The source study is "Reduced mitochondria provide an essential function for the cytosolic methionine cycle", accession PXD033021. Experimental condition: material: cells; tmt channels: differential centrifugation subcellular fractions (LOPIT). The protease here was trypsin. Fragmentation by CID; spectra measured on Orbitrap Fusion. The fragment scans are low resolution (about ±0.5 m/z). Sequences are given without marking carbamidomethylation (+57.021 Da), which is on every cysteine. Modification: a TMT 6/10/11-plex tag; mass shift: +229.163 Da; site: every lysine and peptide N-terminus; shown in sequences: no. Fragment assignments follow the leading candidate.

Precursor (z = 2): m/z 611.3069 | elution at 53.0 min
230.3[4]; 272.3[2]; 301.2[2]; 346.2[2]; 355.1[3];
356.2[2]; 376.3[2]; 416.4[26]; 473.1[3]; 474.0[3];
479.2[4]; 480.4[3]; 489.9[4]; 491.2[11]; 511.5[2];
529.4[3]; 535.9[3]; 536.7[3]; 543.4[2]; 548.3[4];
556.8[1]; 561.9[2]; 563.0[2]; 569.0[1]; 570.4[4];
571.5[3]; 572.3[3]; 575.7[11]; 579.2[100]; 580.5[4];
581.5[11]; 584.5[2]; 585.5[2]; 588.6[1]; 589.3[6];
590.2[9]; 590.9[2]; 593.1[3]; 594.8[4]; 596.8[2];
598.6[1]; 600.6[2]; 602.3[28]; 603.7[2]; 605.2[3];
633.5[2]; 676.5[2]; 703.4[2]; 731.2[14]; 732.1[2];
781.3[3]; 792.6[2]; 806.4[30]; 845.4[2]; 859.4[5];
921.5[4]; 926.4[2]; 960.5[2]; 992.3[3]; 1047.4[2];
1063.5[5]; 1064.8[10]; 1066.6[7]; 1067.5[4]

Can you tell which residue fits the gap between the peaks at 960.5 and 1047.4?
Delta = 86.9; match: serine (S) (residue mass 87.0).

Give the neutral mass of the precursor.
First m/z − 1.00728, then × 2: 1220.599 Da.

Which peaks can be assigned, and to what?
301.2 [b(1)] | 416.4 [b(2)] | 473.1 [y(4)-H2O] | 491.2 [y(4)] | 731.2 [b(4)] | 732.1 [b(4) iso1] | 806.4 [y(6)] | 859.4 [b(5)] | 921.5 [y(7)] | 960.5 [b(6)] | 1047.4 [b(7)]

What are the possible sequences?
ADWEQTSR (confidence 0.99)

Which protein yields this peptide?
Separase (PAPYR_9945, A0ABQ8UCN3), residues 1083 to 1090.

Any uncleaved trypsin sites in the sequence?
None.

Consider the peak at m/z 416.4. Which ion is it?
Peak m/z 416.4 -> b(2): the first 2 residues (AD), charge 1+.

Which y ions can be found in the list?
y4, y6 and y7.